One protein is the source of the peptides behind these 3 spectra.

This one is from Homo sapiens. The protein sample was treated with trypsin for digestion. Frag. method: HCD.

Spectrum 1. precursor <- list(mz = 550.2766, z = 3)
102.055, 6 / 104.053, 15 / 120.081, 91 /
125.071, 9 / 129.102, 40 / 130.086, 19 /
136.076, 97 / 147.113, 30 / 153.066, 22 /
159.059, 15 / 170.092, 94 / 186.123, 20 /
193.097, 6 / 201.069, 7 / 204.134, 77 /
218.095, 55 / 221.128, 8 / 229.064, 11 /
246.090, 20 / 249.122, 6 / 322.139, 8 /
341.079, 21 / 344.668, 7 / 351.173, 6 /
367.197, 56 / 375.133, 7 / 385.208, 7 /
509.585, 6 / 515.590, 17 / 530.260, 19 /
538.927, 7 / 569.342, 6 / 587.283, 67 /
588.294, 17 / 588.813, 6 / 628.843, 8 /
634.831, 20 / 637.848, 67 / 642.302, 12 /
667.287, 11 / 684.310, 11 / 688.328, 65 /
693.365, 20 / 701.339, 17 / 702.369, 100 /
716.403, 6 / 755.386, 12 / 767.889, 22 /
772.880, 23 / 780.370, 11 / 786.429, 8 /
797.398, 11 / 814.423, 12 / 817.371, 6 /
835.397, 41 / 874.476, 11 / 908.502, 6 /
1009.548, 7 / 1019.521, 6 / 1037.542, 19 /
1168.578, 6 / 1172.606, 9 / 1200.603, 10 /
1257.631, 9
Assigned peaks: imm. E 102.055 | imm. M 104.053 | imm. F 120.081 | y1-18 129.102 | y1-17 130.086 | imm. Y 136.076 | y1 147.113 | y2-18 186.123 | y2 204.134 | a2 218.095 | internal FT-28 221.128 | b2-17 229.064 | b2 246.090 | internal FT 249.122 | internal TGY 322.139 | y6^2 344.668 | b6^2 351.173 | y3 367.197 | b3 375.133 | y4 530.260 | y5 587.283 | y11-18^2 628.843 | y11^2 637.848 | b6-17 684.310 | y6 688.328 | y12-18^2 693.365 | b6 701.339 | y12^2 702.369 | y13^2 767.889 | a7 786.429 | b7-17 797.398 | b7 814.423 | y7 835.397 | y9 1019.521
Peptide: NMEVRAIFTGYYGK (confidence 99%)

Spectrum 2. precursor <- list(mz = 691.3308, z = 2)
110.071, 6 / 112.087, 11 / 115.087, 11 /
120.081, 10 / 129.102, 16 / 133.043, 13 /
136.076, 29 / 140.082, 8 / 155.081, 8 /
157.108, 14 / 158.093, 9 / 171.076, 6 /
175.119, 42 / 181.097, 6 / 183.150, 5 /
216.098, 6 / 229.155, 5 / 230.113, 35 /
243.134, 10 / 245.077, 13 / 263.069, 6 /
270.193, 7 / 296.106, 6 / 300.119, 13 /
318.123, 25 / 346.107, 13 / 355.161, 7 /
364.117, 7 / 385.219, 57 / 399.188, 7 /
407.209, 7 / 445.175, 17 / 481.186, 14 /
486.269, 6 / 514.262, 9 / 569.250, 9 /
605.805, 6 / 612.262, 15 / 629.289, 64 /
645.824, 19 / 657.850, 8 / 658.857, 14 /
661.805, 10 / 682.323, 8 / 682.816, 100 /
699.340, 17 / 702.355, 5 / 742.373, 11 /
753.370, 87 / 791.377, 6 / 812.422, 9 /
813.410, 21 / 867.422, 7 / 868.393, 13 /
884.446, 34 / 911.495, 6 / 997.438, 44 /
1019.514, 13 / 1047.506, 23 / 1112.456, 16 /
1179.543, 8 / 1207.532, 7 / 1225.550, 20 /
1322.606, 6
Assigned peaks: imm. R-17 112.087 | imm. C(cam) 133.043 | imm. Y 136.076 | y1-18 157.108 | y1-17 158.093 | y1 175.119 | internal DE 245.077 | b2 270.193 | y2-17 318.123 | b3 385.219 | b7^2 407.209 | y3-17 481.186 | a4 486.269 | b4 514.262 | y4 569.250 | b5-17 612.262 | b5 629.289 | prec-18^2 682.323 | prec-17^2 682.816 | b6 742.373 | y6 753.370 | b7 813.410 | b8-17 867.422 | y7 868.393 | b8 884.446 | y8 997.438 | a9 1019.514 | b9 1047.506 | a10 1179.543 | b10 1207.532 | y10 1225.550
Peptide: RLDEDLAAYC[Carbamidomethyl]R (confidence 99%)

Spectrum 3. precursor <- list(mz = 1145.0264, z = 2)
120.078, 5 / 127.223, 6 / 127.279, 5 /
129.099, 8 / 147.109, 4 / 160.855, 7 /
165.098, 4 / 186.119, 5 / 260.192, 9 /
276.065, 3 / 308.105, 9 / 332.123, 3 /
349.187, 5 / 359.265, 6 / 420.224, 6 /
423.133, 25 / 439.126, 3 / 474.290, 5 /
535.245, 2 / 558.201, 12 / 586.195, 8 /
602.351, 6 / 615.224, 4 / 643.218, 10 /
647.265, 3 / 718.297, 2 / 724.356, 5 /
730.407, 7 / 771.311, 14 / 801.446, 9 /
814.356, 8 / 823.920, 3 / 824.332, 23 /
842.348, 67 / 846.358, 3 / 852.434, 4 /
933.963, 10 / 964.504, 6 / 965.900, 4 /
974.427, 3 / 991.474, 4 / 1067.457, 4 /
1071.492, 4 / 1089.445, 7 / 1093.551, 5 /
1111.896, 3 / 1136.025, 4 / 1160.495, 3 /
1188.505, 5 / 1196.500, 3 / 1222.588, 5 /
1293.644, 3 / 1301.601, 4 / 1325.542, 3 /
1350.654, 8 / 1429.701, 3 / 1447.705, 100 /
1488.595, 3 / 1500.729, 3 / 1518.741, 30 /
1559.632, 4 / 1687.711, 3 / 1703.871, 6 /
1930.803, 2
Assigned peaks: imm. F 120.078 | internal C[Carbamidomethyl]D 276.065 | b2 308.105 | internal YGK 349.187 | y3 359.265 | internal YGKA 420.224 | b3 423.133 | internal C[Carbamidomethyl]DY 439.126 | y4 474.290 | a4 558.201 | b4 586.195 | y5 602.351 | a5 615.224 | b5 643.218 | internal PGAEEY 647.265 | y13^2 724.356 | y6 730.407 | b6 771.311 | y7 801.446 | a7 814.356 | y15^2 823.920 | b7-18 824.332 | b7 842.348 | y16^2 852.434 | y17^2 933.963 | y8 964.504 | b17^2 965.900 | y18^2 991.474 | b10 1067.457 | y19^2 1071.492 | y9 1093.551 | prec-18^2 1136.025 | b11 1196.500 | y10 1222.588 | y11 1293.644 | b12 1325.542 | y12 1350.654 | y13-18 1429.701 | y13 1447.705 | b13 1488.595 | y14-18 1500.729 | y14 1518.741 | b14 1559.632 | b15 1687.711 | y16 1703.871 | b17 1930.803
Peptide: FC[Carbamidomethyl]DYGKAPGAEEYAQQDVLK (confidence 99%)

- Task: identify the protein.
  2',3'-cyclic-nucleotide 3'-phosphodiesterase (CNP, P09543).

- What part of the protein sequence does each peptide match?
  RLDEDLAAYCR (102-112), FCDYGKAPGAEEYAQQDVLK (256-275), NMEVRAIFTGYYGK (387-400).

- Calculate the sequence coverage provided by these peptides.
  45 of 421 residues (11%).